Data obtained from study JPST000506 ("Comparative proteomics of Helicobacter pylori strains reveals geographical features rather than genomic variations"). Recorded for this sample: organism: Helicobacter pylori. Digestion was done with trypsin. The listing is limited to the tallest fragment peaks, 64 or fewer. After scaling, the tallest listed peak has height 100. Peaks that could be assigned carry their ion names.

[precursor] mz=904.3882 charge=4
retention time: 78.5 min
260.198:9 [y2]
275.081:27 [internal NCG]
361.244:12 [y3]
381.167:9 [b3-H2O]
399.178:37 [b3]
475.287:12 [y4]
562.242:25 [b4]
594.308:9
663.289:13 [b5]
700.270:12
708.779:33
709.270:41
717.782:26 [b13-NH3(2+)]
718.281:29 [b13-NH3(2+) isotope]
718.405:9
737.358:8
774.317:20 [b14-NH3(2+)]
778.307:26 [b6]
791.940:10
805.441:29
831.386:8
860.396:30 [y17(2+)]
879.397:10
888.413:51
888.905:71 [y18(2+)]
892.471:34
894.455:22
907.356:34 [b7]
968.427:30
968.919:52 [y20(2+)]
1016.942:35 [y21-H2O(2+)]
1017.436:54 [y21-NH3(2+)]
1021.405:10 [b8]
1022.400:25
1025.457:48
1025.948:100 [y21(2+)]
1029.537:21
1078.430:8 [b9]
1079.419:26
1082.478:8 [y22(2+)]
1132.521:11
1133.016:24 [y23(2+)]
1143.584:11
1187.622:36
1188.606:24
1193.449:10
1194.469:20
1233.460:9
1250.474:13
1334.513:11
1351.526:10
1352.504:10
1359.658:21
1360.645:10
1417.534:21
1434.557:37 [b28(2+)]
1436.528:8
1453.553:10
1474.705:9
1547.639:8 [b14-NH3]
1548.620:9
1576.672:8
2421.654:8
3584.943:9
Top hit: NFHYTDENGNGTTINCGGSTNSNGTHSSNGTNTLK (almost certain, 99%)
Formula: C144H220N48O60S
Precursor mass error: -3.4 ppm
Explained intensity: 50%
Order not shown by the fragments: N1-H3, N10-T12, C16-G17, S19-S28, N29-T31, L34-K35